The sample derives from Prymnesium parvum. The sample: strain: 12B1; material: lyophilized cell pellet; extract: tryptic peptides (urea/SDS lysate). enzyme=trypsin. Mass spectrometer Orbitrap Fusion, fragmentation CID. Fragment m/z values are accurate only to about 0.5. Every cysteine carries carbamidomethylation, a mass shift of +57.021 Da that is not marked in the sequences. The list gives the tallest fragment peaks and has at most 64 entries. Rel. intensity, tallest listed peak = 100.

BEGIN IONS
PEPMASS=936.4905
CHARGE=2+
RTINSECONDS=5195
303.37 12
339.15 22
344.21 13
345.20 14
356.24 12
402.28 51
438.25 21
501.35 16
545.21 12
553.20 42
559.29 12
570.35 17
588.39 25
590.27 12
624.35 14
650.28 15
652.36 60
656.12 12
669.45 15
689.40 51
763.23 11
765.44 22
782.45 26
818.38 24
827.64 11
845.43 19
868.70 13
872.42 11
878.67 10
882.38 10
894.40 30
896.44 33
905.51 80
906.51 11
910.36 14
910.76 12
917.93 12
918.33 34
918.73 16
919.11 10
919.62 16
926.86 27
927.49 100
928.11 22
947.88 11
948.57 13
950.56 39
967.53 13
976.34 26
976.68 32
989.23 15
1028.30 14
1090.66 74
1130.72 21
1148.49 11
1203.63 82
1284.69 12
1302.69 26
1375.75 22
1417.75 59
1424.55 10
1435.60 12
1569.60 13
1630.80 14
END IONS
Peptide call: QLNVDVLNASETSVVQR
How sure: firm, 99%
Modifications: none | Chemical formula: C78H134N24O29 | Precursor error: -4.5 ppm | Share of listed intensity explained: 58% | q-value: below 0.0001 | From protein: Uncharacterized protein (AB1Y20_014324, A0AB34IFX8) | Protein's organism: Prymnesium parvum
Assigned peaks: y3 402.28 | y4 501.35 | y5 588.39 | y6 689.40 | y7 818.38 | y8 905.51 | y9 976.68 | y10 1090.66 | y11 1203.63 | y12 1302.69 | y13 1417.75 | y15 1630.80 | y16++ 872.42 | b3 356.24 | b6 669.45 | b7 782.45 | b8 896.44 | b9 967.53 | b12 1284.69 | b3-NH3 339.15 | b4-NH3 438.25 | b5-NH3 553.20 | b7-NH3 765.44 | b5 or y5-H2O 570.35 | parent-H2O++ 927.49 | y8 iso1 906.51